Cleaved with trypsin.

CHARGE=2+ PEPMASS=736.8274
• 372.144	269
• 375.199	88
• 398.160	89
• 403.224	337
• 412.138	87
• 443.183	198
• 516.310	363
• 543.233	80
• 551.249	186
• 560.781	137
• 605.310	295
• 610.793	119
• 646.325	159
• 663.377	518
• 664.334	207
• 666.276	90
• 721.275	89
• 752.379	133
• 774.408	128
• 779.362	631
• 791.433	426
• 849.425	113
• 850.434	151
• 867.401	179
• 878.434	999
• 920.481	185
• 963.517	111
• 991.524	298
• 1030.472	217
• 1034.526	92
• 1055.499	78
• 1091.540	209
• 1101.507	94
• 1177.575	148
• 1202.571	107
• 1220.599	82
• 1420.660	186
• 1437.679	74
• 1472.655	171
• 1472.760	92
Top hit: [Carbamidomethyl]-ANEAYDFPMMVK, unlikely, 35%
Neutral mass: 1471.640 Da
Annotation: 605.310 y(5), 752.379 y(6), 867.401 y(7), 1030.472 y(8), 1101.507 y(9), 551.249 y(9) 2+, 372.144 b(3), 443.183 b(4), 721.275 b(6)